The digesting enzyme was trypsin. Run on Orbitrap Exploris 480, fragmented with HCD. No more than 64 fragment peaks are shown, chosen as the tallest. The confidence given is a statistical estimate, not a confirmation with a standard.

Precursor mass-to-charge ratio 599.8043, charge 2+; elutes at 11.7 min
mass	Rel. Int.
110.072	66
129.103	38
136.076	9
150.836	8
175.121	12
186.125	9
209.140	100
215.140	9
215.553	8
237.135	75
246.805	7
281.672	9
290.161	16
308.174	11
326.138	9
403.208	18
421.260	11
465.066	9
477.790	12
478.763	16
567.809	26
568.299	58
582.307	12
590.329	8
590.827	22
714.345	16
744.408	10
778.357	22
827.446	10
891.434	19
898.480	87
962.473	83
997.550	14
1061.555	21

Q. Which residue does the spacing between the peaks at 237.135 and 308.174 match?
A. Observed 71.039, residue mass 71.037, matched to alanine (A).

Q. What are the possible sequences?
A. HVAIIM[+15.9949]DGNGR (confidence 99%)

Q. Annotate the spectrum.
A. 175.121: y1, 403.208: y4, 778.357: y7, 891.434: y8, 962.473: y9, 1061.555: y10, 237.135: b2, 308.174: b3, 421.260: b4, 827.446: y8-CH4SO, 898.480: y9-CH4SO, 997.550: y10-CH4SO, 290.161: b3-H2O, 209.140: a2, 567.809: p-CH4SO 2+, 110.072: immonium H

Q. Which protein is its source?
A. Isoprenyl transferase (GFC01_09385, A0A6N7IR12, Desulfofundulus thermobenzoicus), residues 14 to 24 (shared; other genes: 1).